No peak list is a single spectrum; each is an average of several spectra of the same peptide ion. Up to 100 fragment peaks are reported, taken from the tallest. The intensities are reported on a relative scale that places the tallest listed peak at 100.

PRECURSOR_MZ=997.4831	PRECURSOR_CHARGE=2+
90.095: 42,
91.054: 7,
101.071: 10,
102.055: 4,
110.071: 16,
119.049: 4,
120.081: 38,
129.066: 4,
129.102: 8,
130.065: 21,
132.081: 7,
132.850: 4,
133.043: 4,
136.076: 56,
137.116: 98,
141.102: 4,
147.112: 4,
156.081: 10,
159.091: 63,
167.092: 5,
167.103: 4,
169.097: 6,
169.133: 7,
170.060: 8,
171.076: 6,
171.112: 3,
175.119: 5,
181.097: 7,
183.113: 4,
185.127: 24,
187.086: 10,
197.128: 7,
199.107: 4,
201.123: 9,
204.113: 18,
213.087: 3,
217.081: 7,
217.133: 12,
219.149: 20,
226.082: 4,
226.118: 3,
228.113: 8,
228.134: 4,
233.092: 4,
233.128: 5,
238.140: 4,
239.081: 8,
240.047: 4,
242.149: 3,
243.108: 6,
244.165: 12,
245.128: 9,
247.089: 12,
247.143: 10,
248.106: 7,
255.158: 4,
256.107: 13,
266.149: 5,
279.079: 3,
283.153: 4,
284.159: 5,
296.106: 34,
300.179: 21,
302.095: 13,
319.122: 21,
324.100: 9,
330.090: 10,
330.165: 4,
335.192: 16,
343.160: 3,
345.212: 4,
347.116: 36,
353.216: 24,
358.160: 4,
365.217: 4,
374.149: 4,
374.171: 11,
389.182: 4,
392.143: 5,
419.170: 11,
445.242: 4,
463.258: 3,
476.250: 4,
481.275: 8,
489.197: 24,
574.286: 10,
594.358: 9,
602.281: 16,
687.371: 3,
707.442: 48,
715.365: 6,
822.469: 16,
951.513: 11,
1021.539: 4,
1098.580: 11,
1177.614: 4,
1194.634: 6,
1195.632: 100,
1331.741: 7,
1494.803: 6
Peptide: WC(+57.02)Y(+57.02)K(+57.02)PFEDLIQPAR(+57.02)
Confidence in the match: about even
Also possible: WC(+57.02)Y(+57.02)KPFE(+57.02)DLIQPAR(+57.02) (less likely); WC(+57.02)Y(+57.02)KPFED(+57.02)LIQPAR(+57.02) (less likely)
Peak identities under the best match:
immonium Q 101.071
immonium E 102.055
immonium F 120.081
immonium C(cam) 133.043
immonium Y 136.076
immonium W 159.091
a2+ 319.122
b2+ 347.116

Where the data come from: Sample origin: Escherichia coli. Fragmentation mode: HCD.